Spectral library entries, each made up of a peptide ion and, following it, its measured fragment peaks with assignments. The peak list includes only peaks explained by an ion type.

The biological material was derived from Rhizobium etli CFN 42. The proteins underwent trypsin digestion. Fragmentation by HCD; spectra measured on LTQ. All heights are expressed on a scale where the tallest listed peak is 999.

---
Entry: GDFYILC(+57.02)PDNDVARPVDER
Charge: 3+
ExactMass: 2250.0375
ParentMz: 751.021
MZ: [120.081, 136.076, 175.120, 249.160, 274.121, 277.156, 283.145, 286.138, 292.130, 304.162, 311.140, 320.125, 424.224, 442.158, 455.194, 465.178, 471.263, 483.189, 550.269, 568.278, 585.798, 596.273, 615.311, 643.311, 681.363, 683.326, 691.839, 709.359, 762.850, 763.341, 771.854, 819.886, 825.427, 828.396, 884.938, 941.523, 966.470, 1365.641]
relInt: [339, 126, 117, 63, 44, 45, 90, 21, 21, 810, 100, 333, 36, 24, 144, 23, 86, 180, 21, 74, 200, 118, 62, 29, 25, 39, 512, 35, 25, 81, 645, 29, 19, 999, 435, 39, 129, 36]
assignment: ["imm F", "imm Y", "y1", "internal-YI-CO", "internal-LC(+57.02)", "internal-YI", "internal-FY-CO", "internal-DVA", "a3", "y2", "internal-FY", "b3", "internal-FYI", "internal-PDND", "a4", "b4-H2O", "y8(2+)", "b4", "internal-YILC(+57.02)", "a5", "y10(2+)", "b5", "y5", "y11(2+)", "a6", "y12-NH3(2+)", "y12(2+)", "b6", "y13-H2O(2+)", "y13-NH3(2+)", "y13(2+)", "y14-NH3(2+)", "y7-NH3", "y14(2+)", "y15(2+)", "y8", "y16(2+)", "y12-NH3"]
Estimated probability: 0.99

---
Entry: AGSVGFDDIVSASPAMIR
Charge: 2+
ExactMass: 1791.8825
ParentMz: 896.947
MZ: [120.081, 175.119, 198.087, 216.098, 288.204, 297.156, 354.178, 435.152, 501.245, 570.311, 587.335, 674.366, 745.404, 749.314, 832.436, 844.383, 931.505, 1044.589, 1159.615, 1274.644, 1421.713, 1478.733]
relInt: [52, 167, 87, 134, 60, 110, 60, 82, 73, 52, 322, 295, 228, 85, 900, 60, 999, 293, 341, 586, 240, 496]
assignment: ["imm F", "y1", "b3-H2O", "b3", "y2", "b4-H2O", "b5-H2O", "internal-GFDD", "b6-H2O", "y5-NH3", "y5", "y6", "y7", "b8", "y8", "b9-H2O", "y9", "y10", "y11", "y12", "y13", "y14"]
Estimated probability: 0.99

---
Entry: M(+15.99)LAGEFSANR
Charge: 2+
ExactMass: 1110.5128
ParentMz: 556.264
MZ: [120.081, 158.093, 175.119, 197.129, 233.132, 261.127, 332.164, 360.200, 524.266, 594.301, 780.364, 851.402]
relInt: [405, 126, 704, 123, 603, 318, 291, 125, 183, 277, 703, 999]
assignment: ["imm F", "y1-NH3", "y1", "b2-CH4SO", "a2", "b2", "b3", "y3", "precursor-CH4SO(2+)", "y5", "y7", "y8"]
Estimated probability: 0.99

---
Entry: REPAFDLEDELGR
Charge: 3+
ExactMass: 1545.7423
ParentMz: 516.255
MZ: [120.081, 175.119, 232.141, 345.225, 454.242, 474.269, 573.315, 589.295, 601.310, 700.327, 716.337, 718.338, 829.422, 831.422, 946.448]
relInt: [252, 217, 176, 176, 348, 226, 57, 549, 148, 130, 999, 482, 193, 136, 72]
assignment: ["imm F", "y1", "y2", "y3", "b4", "y4", "a5", "y5", "b5", "y6-H2O", "b6", "y6", "b7", "y7", "y8"]
Estimated probability: 0.99

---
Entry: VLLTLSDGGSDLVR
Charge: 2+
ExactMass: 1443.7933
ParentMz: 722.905
MZ: [175.119, 185.165, 187.145, 197.129, 213.160, 215.140, 310.213, 326.245, 328.224, 387.272, 409.282, 427.293, 522.367, 646.355, 673.370, 703.375, 818.402, 905.434, 1018.519, 1119.566, 1232.652]
relInt: [230, 317, 101, 62, 490, 125, 104, 110, 56, 101, 149, 126, 39, 55, 64, 378, 305, 999, 523, 697, 328]
assignment: ["y1", "a2", "internal-LT-CO", "internal-LT-H2O", "b2", "internal-LT", "internal-LLT-H2O", "b3", "internal-LLT", "y3", "b4-H2O", "b4", "b5-H2O", "y6", "y13(2+)", "y7", "y8", "y9", "y10", "y11", "y12"]
Estimated probability: 0.99

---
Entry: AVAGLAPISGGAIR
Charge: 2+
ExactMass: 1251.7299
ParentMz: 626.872
MZ: [143.118, 171.113, 175.119, 242.151, 299.172, 313.189, 384.262, 385.730, 412.257, 455.299, 483.294, 560.316, 770.454, 841.491, 954.578, 1011.598, 1082.638]
relInt: [136, 118, 77, 142, 81, 132, 100, 100, 82, 59, 48, 64, 999, 436, 74, 137, 152]
assignment: ["a2", "b2", "y1", "b3", "b4", "internal-AGLA", "a5", "y8(2+)", "b5", "a6", "b6", "y6", "y8", "y9", "y10", "y11", "y12"]
Estimated probability: 0.99